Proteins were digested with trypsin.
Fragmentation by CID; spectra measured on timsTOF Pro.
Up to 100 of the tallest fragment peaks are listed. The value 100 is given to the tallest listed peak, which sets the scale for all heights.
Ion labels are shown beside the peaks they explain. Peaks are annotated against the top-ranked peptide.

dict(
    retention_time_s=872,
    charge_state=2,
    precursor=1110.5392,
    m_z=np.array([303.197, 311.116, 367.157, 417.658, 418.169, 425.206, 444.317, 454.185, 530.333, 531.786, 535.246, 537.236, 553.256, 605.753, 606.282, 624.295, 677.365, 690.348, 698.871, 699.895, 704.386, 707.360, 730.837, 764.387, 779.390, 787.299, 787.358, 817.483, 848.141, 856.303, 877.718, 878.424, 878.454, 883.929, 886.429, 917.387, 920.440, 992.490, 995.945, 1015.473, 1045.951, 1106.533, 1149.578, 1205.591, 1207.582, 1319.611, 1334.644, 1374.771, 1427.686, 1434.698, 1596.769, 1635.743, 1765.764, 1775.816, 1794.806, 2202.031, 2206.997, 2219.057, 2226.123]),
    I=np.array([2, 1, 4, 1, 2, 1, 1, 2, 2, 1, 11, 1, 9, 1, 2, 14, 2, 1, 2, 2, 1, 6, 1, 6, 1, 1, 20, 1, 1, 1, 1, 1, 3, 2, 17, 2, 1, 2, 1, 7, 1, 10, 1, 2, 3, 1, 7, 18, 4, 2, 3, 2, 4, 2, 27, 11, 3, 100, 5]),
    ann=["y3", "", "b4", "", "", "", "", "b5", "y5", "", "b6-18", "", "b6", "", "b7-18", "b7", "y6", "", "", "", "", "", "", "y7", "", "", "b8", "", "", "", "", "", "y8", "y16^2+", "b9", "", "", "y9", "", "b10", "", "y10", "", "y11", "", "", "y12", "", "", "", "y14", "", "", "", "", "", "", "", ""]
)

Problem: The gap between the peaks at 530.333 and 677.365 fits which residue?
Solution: A residue mass of 147.035, that of methionine (M) with oxidation, matches the observed gap of 147.032.

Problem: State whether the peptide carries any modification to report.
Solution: Yes. What should be reported: cyclisation to pyroglutamate on the N-terminus and oxidation on M16.

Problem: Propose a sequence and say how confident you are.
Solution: (pyro)-QGPTSVAYVEVNNNSM(ox)LNVGK
Confidence: 0.99

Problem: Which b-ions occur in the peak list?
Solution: b4, b5, b6, b7, b8, b9 and b10.

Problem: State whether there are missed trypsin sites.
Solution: Missed sites: 0.

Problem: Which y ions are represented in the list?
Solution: y3, y5, y6, y7, y8, y9, y10, y11, y12, y14 and y16.

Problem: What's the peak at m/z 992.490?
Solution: The ion y9 accounts for m/z 992.490: the last 9 residues (NNSMLNVGK), charge 1+.